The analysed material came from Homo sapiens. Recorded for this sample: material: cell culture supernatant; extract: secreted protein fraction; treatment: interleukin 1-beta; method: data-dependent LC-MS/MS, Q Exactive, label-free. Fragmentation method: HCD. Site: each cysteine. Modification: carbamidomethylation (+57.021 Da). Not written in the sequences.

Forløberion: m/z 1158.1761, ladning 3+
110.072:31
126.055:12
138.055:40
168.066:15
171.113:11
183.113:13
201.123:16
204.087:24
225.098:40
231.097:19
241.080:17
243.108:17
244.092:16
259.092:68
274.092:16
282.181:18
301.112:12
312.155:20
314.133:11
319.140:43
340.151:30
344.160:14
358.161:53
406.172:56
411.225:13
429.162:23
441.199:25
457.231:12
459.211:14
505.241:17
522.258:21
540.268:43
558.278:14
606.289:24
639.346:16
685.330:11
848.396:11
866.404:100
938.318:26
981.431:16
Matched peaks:
319.140 y2 +HY
406.172 y3 +S
505.241 y4 +V
606.289 y5 +T
866.404 y7 +PY
981.431 y8 +D
259.092 b2 +EE
358.161 b3 +V
457.231 b4 +V
558.278 b5 +T
848.396 y7-H2O
241.080 b2-H2O
340.151 b3-H2O
540.268 b5-H2O
231.097 a2
171.113 int GL
183.113 int VT-H2O
201.123 int VT
225.098 int SH
243.108 int NQ
244.092 int NE
314.133 int PTD
429.162 int PTDD
685.330 int PYTVSH
110.072 imm. H
Assignment: EEVVTVGNSVNEGLNQPTDDSCFDPYTVSHY (fairly high, 90%)
Formula: C148H218N38O57S
Theoretical neutral mass: 3471.5049 Da
Error: +0.5 ppm
Cleavages seen: 10 of 30
Protein: Fibronectin (FN1, P02751)
Residues: 2276-2306
Species: Homo sapiens
Observed mass: 3471.506 Da
Order not fixed by the main ion series: V6-F23, P25-Y26, H30-Y31